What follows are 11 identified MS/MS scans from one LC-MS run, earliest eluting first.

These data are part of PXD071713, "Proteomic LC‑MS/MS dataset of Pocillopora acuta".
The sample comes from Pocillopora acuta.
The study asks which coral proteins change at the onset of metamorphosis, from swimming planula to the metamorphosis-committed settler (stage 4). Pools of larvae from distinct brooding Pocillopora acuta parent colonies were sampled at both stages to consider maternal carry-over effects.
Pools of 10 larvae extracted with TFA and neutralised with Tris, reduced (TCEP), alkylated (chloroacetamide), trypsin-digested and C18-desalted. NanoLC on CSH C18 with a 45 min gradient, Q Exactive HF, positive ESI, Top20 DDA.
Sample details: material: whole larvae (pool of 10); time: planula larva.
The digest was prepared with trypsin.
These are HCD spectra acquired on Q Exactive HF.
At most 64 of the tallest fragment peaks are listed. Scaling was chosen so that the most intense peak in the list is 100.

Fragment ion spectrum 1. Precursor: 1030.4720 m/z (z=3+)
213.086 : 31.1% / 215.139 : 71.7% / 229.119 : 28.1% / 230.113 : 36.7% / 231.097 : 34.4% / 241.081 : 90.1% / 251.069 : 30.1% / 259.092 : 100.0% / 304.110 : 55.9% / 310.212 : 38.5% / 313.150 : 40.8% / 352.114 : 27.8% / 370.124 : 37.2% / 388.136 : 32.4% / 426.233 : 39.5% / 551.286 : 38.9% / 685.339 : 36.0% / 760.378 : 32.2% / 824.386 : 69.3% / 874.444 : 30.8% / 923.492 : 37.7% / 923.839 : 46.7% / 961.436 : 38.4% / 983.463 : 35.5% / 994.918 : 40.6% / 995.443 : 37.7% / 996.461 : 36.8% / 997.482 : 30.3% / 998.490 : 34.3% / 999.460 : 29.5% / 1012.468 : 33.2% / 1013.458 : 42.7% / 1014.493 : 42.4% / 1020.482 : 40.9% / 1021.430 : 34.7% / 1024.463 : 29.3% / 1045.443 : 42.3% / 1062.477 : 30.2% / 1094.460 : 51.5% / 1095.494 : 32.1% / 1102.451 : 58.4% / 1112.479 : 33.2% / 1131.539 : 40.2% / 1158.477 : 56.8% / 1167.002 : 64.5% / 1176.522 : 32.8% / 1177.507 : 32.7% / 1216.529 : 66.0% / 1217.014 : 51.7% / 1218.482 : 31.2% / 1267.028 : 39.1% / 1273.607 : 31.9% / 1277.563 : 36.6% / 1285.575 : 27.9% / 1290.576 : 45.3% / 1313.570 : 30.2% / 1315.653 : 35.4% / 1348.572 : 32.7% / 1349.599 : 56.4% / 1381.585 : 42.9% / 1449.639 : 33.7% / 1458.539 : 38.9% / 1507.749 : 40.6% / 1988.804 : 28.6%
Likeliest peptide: LTITGATVENTGSYECTATNTHGTDM[+15.9949]GLSK (prob. 0.90)
Source protein: Sushi, von Willebrand factor type A, EGF and pentraxin domain-containing protein 1-like (PMEA_00012346, A0AAU9WU56) | Measured neutral mass: 3088.394 Da
Identified fragments: y5+ 551.29, y8+ 824.39, y9+ 961.44, y10+ 1062.48, y11+ 1176.52, y12+ 1277.56, y14+ 1449.64, y19+ 1988.80, y19++ 994.92, y20++ 1045.44, y21++ 1102.45, y22++ 1167.00, y23++ 1216.53, y24++ 1267.03, y27++ 1381.59, b2+ 215.14, y8-CH4SO+ 760.38, y10-CH4SO+ 998.49, y22-NH3++ 1158.48, b3-H2O+ 310.21, parent-H2O+++ 1024.46, internal-TGA 230.11

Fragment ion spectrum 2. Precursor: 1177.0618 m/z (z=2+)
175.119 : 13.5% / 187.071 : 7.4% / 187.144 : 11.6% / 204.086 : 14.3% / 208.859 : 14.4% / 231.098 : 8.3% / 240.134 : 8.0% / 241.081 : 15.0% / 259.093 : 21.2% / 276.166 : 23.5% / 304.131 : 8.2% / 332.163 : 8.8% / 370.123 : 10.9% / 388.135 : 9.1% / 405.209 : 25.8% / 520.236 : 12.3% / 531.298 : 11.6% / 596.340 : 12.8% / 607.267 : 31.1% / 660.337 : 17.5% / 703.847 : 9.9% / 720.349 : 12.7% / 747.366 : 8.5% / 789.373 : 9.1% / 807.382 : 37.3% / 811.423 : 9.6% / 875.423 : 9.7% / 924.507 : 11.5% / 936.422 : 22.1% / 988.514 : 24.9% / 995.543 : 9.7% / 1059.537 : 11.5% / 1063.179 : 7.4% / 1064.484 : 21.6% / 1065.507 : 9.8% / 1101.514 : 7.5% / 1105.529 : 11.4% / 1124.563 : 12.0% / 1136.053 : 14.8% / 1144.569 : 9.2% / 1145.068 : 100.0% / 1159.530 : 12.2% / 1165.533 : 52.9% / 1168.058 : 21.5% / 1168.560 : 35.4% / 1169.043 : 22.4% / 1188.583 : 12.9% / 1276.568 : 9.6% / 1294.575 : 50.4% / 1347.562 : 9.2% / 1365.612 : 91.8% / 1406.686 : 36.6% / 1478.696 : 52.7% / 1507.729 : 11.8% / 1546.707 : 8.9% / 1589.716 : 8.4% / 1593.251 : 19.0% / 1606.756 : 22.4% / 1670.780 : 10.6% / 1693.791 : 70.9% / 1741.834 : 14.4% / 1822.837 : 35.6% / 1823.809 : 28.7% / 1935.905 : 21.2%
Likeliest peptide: AKAM(+15.99)LESQLAETQESLSDETR (prob. 0.99)
Molecular formula: C95H161N27O40S | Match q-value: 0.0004 | Measured neutral mass: 2352.109 Da
Identified fragments: y1+ 175.12, y2+ 276.17, y3+ 405.21, y4+ 520.24, y5+ 607.27, y6+ 720.35, y7+ 807.38, y8+ 936.42, y9+ 1064.48, y10+ 1165.53, y11+ 1294.58, y12+ 1365.61, y13+ 1478.70, y14+ 1606.76, y15+ 1693.79, y16+ 1822.84, y17+ 1935.91, b5+ 531.30, b6+ 660.34, b7+ 747.37, b8+ 875.42, b9+ 988.51, b10+ 1059.54, b11+ 1188.58, y7-H2O+ 789.37, y11-H2O+ 1276.57, y14-NH3+ 1589.72, b6-CH4SO+ 596.34, parent-CH4SO++ 1145.07, parent-H2O++ 1168.06, parent-NH3++ 1168.56, internal-ET 231.10, internal-AM(+15.99)L 332.16

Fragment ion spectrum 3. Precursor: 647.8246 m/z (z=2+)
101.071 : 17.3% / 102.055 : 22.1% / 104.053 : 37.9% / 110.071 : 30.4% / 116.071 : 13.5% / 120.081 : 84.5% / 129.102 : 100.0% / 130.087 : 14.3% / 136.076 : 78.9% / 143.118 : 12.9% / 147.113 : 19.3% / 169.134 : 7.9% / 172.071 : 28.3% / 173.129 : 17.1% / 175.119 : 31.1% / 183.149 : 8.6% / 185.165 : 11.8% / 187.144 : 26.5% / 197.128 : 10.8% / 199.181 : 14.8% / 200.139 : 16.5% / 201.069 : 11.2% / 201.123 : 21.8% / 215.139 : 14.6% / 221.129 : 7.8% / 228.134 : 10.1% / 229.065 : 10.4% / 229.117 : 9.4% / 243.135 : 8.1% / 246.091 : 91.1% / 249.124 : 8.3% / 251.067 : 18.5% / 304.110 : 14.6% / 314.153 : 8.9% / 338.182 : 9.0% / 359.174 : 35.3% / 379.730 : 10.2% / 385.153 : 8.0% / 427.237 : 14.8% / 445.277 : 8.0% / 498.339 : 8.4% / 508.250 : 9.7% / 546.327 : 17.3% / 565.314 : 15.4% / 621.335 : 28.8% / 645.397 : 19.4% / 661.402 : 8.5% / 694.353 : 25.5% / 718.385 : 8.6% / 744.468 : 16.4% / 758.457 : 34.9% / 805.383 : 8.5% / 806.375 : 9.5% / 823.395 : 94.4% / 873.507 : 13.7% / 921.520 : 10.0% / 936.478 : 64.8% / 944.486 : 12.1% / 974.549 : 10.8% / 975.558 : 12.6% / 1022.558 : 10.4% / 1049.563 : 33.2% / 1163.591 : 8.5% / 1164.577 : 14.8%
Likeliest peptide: MNLIEENIYR (prob. 0.99)
Molecular formula: C56H91N15O18S | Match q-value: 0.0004 | Source protein: 14-3-3 domain-containing protein (pdam_00009842, A0A3M6TLH9) | Measured neutral mass: 1293.635 Da
Identified fragments: y1+ 175.12, y2+ 338.18, y4+ 565.31, y5+ 694.35, y6+ 823.40, y7+ 936.48, y8+ 1049.56, b2+ 246.09, b3+ 359.17, y6-H2O+ 805.38, y6-NH3+ 806.38, b2-NH3+ 229.07, imm. E 102.06, imm. M 104.05, imm. Y 136.08
Another precursor seems to contribute: RKEDNYLTYPYLIPR [z=3] - y4+ 498.34, y5+ 661.40, y6+ 758.46, y7+ 921.52

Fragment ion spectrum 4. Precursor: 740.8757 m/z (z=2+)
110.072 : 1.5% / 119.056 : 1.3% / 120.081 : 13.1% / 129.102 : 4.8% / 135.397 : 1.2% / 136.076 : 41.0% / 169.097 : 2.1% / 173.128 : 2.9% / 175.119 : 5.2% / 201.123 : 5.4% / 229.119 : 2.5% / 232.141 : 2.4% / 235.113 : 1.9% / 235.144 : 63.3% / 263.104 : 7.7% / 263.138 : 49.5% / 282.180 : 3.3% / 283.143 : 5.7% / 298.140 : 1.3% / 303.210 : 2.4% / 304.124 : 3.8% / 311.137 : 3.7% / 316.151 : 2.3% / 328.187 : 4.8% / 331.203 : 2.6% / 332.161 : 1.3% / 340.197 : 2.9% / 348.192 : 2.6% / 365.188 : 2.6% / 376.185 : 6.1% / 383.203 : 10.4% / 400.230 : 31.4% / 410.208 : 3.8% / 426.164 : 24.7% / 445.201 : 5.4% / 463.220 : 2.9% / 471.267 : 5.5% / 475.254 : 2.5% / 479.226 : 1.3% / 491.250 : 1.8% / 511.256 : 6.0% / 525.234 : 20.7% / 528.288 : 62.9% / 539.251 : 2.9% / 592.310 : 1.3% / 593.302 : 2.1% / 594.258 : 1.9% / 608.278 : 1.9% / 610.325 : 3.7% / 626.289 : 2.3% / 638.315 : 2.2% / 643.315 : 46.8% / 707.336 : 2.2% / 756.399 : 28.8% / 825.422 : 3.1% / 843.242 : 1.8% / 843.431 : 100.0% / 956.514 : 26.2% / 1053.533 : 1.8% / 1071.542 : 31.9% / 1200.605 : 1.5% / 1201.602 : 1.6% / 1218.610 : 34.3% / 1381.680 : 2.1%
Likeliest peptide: VYFDISIDGAPAGR (prob. 0.99)
Molecular formula: C67H101N17O21 | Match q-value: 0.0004 | Measured neutral mass: 1479.737 Da
Identified fragments: y1+ 175.12, y2+ 232.14, y4+ 400.23, y5+ 471.27, y6+ 528.29, y7+ 643.32, y8+ 756.40, y9+ 843.43, y10+ 956.51, y11+ 1071.54, y12+ 1218.61, y13+ 1381.68, b2+ 263.14, b3+ 410.21, b4+ 525.23, b5+ 638.32, y4-NH3+ 383.20, y7-NH3+ 626.29, y9-H2O+ 825.42, y11-H2O+ 1053.53, y12-H2O+ 1200.61, b6-H2O+ 707.34, a2+ 235.14, a5+ 610.33, internal-AP 169.10, internal-IS-CO 173.13, internal-IS 201.12, internal-DI 229.12, internal-FD 263.10, internal-YF-CO 283.14, internal-DIS-H2O 298.14, internal-YF 311.14, internal-DIS 316.15, internal-FDI 376.19, internal-YFD 426.16, internal-FDIS 463.22, internal-YFDI 539.25, imm. F 120.08, imm. Y 136.08, y12-H2O+ isotope 1201.60

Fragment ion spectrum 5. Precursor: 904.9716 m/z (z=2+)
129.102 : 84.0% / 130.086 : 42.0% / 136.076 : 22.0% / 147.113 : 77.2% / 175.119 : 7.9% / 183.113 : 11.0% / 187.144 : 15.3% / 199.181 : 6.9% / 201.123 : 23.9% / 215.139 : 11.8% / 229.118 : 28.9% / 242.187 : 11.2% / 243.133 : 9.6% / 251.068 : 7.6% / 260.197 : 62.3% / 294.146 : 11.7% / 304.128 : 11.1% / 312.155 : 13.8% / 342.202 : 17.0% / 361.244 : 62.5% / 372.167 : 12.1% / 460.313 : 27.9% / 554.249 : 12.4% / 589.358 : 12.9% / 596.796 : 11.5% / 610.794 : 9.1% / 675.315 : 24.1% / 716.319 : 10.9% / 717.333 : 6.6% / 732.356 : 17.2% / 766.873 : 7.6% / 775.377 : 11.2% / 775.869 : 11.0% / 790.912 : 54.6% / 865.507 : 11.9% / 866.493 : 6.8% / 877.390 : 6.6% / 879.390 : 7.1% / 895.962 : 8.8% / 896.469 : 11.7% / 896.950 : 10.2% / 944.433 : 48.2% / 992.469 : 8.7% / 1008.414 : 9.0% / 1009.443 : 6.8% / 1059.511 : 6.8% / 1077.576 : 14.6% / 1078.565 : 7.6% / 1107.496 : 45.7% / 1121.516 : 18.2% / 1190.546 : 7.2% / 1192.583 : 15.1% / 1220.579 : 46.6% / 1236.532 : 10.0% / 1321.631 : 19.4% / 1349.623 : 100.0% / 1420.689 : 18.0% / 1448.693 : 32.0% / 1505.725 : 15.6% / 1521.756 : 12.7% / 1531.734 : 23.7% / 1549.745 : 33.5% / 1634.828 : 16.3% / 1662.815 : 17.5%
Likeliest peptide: IDIMCRPDYIEVTLK (prob. 0.90)
Source protein: CUB and zona pellucida-like domain-containing protein 1 (PMEA_00024742, A0AAU9XKK1) | Measured neutral mass: 1807.929 Da
Identified fragments: y1+ 147.11, y2+ 260.20, y3+ 361.24, y4+ 460.31, y5+ 589.36, y7+ 865.51, y9+ 1077.58, y13++ 790.91, b2+ 229.12, b3+ 342.20, b6+ 732.36, b8+ 944.43, b9+ 1107.50, b9++ 554.25, b10+ 1220.58, b10++ 610.79, b11+ 1349.62, b11++ 675.32, b12+ 1448.69, b13+ 1549.75, b13++ 775.38, b14+ 1662.82, y1-H2O+ 129.10, y1-NH3+ 130.09, y2-H2O+ 242.19, b13-H2O+ 1531.73, a2+ 201.12, a10+ 1192.58, a11+ 1321.63, a12+ 1420.69, a14+ 1634.83, parent-H2O++ 895.96, internal-TL-CO 187.14, internal-TL 215.14, internal-IE 243.13, imm. Y 136.08, parent-H2O++ isotope 896.47

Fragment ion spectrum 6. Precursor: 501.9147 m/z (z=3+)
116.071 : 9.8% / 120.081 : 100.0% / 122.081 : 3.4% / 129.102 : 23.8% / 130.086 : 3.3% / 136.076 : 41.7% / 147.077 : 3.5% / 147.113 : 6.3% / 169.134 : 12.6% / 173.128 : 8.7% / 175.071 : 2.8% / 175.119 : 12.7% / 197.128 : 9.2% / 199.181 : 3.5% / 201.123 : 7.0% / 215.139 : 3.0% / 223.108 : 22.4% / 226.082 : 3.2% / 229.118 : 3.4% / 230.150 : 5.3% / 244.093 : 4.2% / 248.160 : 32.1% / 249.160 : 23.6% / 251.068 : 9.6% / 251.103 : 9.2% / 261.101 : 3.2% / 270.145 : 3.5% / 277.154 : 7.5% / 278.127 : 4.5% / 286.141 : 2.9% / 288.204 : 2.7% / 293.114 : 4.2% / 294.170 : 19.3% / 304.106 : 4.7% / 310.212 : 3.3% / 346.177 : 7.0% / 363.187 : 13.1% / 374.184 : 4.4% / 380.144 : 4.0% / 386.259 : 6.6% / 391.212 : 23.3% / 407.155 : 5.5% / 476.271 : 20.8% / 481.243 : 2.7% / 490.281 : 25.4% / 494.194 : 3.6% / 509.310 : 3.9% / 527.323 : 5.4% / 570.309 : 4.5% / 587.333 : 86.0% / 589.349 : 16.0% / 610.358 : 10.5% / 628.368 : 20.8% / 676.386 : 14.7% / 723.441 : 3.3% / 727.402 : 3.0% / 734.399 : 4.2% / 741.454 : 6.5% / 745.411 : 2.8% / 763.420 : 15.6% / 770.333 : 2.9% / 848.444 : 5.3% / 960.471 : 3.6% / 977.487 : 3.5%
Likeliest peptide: YLSYENFPVLCR (prob. 0.90)
Measured neutral mass: 1502.722 Da
Identified fragments: y1+ 175.12, y2+ 278.13, y3+ 391.21, y4+ 490.28, y5+ 587.33, y5++ 294.17, y6+ 734.40, y7+ 848.44, y8+ 977.49, b2+ 277.15, b6+ 770.33, y2-NH3+ 261.10, y3-NH3+ 374.18, y5-NH3+ 570.31, b3-H2O+ 346.18, a2+ 249.16, internal-PV-CO 169.13, internal-LS-CO 173.13, internal-PV 197.13, internal-LS 201.12, internal-SY-CO 223.11, internal-EN-H2O 226.08, internal-EN 244.09, internal-SY 251.10, internal-YE 293.11, internal-PVL 310.21, internal-SYE 380.14, internal-YEN 407.16, imm. F 120.08, imm. Y 136.08
Another precursor seems to contribute: DGIKLTLSSLIDTK [z=3] - y1+ 147.11, y2+ 248.16, b3+ 286.14, y3+ 363.19, y4+ 476.27, b6+ 628.37, y6+ 676.39, b7+ 741.45, y7+ 763.42

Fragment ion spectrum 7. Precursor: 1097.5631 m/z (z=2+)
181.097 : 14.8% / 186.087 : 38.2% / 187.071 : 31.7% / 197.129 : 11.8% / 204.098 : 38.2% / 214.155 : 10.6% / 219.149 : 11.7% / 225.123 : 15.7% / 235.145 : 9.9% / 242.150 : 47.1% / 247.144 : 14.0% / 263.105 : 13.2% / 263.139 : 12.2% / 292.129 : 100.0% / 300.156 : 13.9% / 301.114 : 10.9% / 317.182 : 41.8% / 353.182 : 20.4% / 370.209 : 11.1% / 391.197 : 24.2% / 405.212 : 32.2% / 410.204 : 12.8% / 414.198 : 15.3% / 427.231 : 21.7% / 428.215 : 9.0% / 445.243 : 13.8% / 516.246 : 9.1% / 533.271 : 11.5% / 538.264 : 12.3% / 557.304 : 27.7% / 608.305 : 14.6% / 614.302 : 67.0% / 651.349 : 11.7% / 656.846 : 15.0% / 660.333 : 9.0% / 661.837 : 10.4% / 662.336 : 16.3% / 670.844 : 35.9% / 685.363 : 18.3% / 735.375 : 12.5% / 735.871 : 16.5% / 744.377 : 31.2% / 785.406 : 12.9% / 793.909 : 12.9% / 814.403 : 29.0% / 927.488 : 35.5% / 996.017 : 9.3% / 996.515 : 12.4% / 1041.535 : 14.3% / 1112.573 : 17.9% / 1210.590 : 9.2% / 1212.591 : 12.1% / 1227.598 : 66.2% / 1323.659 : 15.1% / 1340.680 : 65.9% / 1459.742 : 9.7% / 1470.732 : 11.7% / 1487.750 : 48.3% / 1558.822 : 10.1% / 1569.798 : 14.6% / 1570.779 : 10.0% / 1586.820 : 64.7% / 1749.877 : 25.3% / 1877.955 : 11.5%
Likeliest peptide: KTGNGVGAEINADIFVYQLQG (prob. 0.99)
Molecular formula: C97H152N26O32 | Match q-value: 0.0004 | Measured neutral mass: 2193.112 Da
Identified fragments: y2+ 204.10, y3+ 317.18, y4+ 445.24, y5+ 608.31, b6+ 557.30, b8+ 685.36, b9+ 814.40, b10+ 927.49, b11+ 1041.54, b12+ 1112.57, b13+ 1227.60, b13++ 614.30, b14+ 1340.68, b14++ 670.84, b15+ 1487.75, b15++ 744.38, b16+ 1586.82, b16++ 793.91, b17+ 1749.88, b18+ 1877.96, b19++ 996.02, y2-H2O+ 186.09, y2-NH3+ 187.07, y3-NH3+ 300.16, y4-H2O+ 427.23, y4-NH3+ 428.22, b14-NH3+ 1323.66, b14-H2O++ 661.84, b14-NH3++ 662.34, b15-NH3+ 1470.73, b15-H2O++ 735.38, b15-NH3++ 735.87, b16-NH3+ 1569.80, b16-NH3++ 785.41, a16+ 1558.82, internal-QL-CO 214.16, internal-FV-CO 219.15, internal-VY-CO 235.15, internal-QL 242.15, internal-FV 247.14, internal-VY 263.14, internal-YQ 292.13, internal-NAD 301.11, internal-QLQ 370.21, internal-VYQ 391.20, internal-YQL 405.21, internal-INAD 414.20, internal-YQLQ 533.27, internal-FVYQ 538.26, b19++ isotope 996.52

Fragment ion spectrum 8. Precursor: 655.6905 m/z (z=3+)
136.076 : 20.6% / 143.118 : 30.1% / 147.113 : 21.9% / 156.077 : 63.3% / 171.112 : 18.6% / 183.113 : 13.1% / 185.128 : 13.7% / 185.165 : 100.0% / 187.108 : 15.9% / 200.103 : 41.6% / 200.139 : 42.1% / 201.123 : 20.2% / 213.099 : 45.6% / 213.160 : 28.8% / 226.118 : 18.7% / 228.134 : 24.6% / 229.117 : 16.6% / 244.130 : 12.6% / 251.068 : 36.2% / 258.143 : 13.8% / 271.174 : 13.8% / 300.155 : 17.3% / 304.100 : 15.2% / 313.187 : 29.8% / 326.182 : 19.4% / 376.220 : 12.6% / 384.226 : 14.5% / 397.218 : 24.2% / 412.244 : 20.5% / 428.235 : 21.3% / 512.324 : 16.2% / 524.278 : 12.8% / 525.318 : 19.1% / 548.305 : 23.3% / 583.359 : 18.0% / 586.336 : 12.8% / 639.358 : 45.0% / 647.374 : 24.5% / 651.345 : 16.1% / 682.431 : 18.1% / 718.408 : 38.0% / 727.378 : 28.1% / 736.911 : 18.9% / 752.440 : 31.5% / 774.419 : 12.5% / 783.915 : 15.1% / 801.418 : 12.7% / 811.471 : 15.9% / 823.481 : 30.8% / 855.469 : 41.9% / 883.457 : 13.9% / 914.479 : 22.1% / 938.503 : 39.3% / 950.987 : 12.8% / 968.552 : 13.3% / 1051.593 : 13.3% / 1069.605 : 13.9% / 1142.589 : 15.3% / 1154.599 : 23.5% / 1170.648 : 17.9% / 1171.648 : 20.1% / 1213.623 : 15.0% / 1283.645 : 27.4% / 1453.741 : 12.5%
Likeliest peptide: AKAQIAVECLDALNKALGH (prob. 0.90)
Measured neutral mass: 1964.050 Da
Identified fragments: y1+ 156.08, y2+ 213.10, y3+ 326.18, y4+ 397.22, y5+ 525.32, y6+ 639.36, y7+ 752.44, y8+ 823.48, y8++ 412.24, y9+ 938.50, y10+ 1051.59, y11+ 1154.60, y12+ 1283.65, y14+ 1453.74, y14++ 727.38, y15++ 783.92, y17++ 883.46, b2+ 200.14, b3+ 271.17, b5+ 512.32, b6+ 583.36, b7+ 682.43, b8+ 811.47, b9+ 914.48, b11+ 1142.59, b12+ 1213.62, b2-NH3+ 183.11, internal-AV-CO 143.12, internal-AV 171.11, internal-IA 185.13, internal-AQ 200.10, internal-VE-CO 201.12, internal-LN 228.13, internal-VE 229.12, internal-AVE 300.16, internal-AQI 313.19, internal-AQIA 384.23

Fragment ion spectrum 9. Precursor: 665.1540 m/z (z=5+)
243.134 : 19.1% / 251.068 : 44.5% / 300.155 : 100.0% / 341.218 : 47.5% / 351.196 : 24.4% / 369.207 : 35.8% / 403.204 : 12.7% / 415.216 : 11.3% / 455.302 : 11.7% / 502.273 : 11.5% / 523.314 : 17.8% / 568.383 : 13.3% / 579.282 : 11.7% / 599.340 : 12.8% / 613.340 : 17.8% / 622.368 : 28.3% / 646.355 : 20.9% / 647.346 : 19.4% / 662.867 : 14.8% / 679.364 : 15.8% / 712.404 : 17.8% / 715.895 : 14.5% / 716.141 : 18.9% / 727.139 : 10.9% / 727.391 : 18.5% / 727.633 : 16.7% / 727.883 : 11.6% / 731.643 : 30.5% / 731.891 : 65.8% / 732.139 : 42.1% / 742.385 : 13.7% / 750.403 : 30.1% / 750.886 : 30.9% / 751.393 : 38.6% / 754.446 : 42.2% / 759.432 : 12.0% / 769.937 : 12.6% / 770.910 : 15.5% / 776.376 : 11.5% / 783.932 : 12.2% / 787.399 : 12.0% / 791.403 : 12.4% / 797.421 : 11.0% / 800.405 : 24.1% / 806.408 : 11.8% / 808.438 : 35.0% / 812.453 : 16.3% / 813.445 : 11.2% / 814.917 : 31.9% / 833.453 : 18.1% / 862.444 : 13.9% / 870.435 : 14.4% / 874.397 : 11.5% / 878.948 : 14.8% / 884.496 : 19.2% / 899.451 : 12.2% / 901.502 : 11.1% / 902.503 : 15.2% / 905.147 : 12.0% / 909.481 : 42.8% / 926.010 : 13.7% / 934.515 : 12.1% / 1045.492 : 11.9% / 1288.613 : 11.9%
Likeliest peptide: (+42.01)-SIGVPIKILHEAEGHVVTLETM(+15.99)TGEVYRGK (prob. 0.90)
Molecular formula: C147H241N39O46S | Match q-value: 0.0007 | Measured neutral mass: 3320.734 Da
Identified fragments: y5+ 622.37, y7+ 808.44, y8+ 909.48, y10++ 579.28, y13++ 750.89, y14++ 800.41, y23+++ 862.44, y24+++ 905.15, b2+ 243.13, b3+ 300.16, b15++ 812.45, y7-NH3+ 791.40, b17-H2O++ 902.50, y13++ isotope 751.39

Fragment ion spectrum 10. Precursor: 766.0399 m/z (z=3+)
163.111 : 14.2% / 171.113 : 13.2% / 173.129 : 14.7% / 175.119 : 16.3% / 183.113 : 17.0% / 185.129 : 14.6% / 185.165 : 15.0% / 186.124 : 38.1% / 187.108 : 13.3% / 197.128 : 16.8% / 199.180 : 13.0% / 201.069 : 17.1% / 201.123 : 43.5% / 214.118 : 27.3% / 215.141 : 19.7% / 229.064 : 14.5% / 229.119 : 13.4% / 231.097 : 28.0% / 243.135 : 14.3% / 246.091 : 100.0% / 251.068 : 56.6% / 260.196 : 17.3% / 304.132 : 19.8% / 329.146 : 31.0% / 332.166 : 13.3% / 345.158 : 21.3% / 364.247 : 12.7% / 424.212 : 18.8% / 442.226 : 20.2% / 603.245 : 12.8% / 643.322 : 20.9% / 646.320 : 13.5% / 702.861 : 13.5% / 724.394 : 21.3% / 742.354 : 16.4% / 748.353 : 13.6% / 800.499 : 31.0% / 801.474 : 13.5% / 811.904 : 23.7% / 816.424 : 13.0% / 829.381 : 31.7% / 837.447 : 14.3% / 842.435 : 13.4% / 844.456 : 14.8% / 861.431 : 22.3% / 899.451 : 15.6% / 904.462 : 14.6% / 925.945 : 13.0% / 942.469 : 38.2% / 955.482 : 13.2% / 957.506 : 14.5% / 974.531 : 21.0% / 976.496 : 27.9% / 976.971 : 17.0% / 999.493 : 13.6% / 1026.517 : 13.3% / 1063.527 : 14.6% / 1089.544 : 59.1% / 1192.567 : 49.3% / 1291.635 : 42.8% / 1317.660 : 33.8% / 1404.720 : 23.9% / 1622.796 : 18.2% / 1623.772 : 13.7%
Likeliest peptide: MNVTEVSMLVCDHITEAYLK (prob. 0.90)
Measured neutral mass: 2295.098 Da
Identified fragments: y2+ 260.20, y6+ 724.39, y8+ 974.53, y9+ 1089.54, y10+ 1192.57, y11+ 1291.64, y11++ 646.32, y12+ 1404.72, y12++ 702.86, y14+ 1622.80, y14++ 811.90, y15++ 861.43, y16++ 925.95, b2+ 246.09, b3+ 345.16, y8-NH3+ 957.51, b2-NH3+ 229.06, internal-SML 332.17

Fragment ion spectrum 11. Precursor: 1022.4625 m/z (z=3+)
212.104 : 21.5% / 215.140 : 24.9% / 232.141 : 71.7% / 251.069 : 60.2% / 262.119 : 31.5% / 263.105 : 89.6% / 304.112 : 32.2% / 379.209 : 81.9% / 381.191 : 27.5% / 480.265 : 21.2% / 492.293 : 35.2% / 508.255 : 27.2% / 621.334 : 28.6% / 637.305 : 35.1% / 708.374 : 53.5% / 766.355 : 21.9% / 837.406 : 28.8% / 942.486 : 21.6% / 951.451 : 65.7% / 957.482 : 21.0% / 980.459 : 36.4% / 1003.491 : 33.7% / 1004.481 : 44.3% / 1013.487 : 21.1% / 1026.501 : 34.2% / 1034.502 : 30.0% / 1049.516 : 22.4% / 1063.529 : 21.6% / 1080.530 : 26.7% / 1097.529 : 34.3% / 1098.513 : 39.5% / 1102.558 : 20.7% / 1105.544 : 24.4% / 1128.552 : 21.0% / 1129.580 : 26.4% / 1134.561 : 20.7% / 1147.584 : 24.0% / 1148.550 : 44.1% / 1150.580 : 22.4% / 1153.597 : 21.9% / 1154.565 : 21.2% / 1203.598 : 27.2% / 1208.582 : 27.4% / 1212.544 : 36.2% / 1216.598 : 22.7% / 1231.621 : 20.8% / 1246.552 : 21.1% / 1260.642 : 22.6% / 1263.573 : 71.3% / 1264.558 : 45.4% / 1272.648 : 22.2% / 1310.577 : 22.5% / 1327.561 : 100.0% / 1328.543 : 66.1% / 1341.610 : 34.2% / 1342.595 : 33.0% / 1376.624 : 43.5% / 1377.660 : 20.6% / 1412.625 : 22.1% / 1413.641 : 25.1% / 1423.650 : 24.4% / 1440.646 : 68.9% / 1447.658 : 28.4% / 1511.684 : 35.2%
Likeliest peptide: GFGFVEFELAEDAAAAIDNM(+15.99)NESELFGR (prob. 0.99)
Molecular formula: C135H197N33O47S | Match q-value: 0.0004 | Measured neutral mass: 3064.366 Da
Identified fragments: y2+ 232.14, y3+ 379.21, y4+ 492.29, y5+ 621.33, y6+ 708.37, y7+ 837.41, y8+ 951.45, y10+ 1212.54, y11+ 1327.56, y12+ 1440.65, y13+ 1511.68, b3+ 262.12, b5+ 508.26, b6+ 637.31, b9+ 1026.50, b10+ 1097.53, b12+ 1341.61, b13+ 1412.63, b7-H2O+ 766.36, b11-H2O+ 1208.58, a5+ 480.27